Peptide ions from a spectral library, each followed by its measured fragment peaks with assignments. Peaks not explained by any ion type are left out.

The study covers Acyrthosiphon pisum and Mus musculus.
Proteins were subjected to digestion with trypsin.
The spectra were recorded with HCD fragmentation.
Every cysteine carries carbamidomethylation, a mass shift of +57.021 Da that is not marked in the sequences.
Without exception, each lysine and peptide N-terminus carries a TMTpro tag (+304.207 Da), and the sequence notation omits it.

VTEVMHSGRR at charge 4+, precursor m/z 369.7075
(634.373,914) = b3,
(595.306,964) = y5-NH3,
(536.769,687) = y9++,
(505.330,1043) = b2,
(487.320,1230) = b2-H2O,
(486.246,2069) = y8++,
(477.241,1105) = y8-H2O++,
(475.274,828) = y4,
(458.247,1230) = y4-NH3,
(421.724,3230) = y7++,
(404.283,3813) = b1,
(376.288,1693) = a1,
(372.190,3066) = y6++,
(363.676,527) = y6-NH3++,
(306.670,1781) = y5++,
(305.214,10000) = whole tag,
(298.156,899) = y5-NH3++,
(269.107,583) = int. MH,
(231.098,653) = int. TE,
(203.103,588) = int. TE-CO,
(175.119,2087) = y1,
(110.071,4448) = imm. H
Estimated confidence: high

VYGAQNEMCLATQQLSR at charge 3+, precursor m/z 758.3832
(1207.593,3323) = y10,
(1197.590,1172) = b8,
(1076.552,6836) = y9,
(1066.550,2886) = b7,
(937.507,1899) = b6,
(916.522,5386) = y8,
(823.464,7402) = b5,
(803.437,9072) = y7,
(795.469,853) = a5,
(785.427,854) = y7-H2O,
(732.400,6597) = y6,
(695.405,10000) = b4,
(667.410,1678) = a4,
(631.353,2145) = y5,
(624.368,9307) = b3,
(567.346,3655) = b2,
(503.294,1793) = y4,
(404.283,6147) = b1,
(376.288,1332) = a1,
(375.235,1216) = y3,
(262.151,2490) = y2,
(244.093,2323) = int. NE,
(243.109,1075) = int. QN,
(226.082,2341) = int. NE-H2O,
(175.119,2571) = y1,
(136.076,1118) = imm. Y
Estimated confidence: high

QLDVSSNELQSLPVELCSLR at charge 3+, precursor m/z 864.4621
(1301.690,1229) = y11,
(1290.687,763) = b9,
(1274.658,1598) = b9-NH3 isotope,
(1273.655,1029) = b9-NH3,
(1177.603,2236) = b8,
(1173.631,2167) = y10,
(1086.598,1030) = y9,
(1048.561,829) = b7,
(973.514,10000) = y8,
(934.518,988) = b6,
(916.507,739) = b6-H2O,
(847.485,1777) = b5,
(777.393,1023) = y6,
(760.453,3176) = b4,
(661.385,3420) = b3,
(648.350,876) = y5,
(433.273,1115) = b1,
(197.129,774) = int. PV,
(175.119,1384) = y1,
(169.134,1246) = int. PV-CO
Estimated confidence: high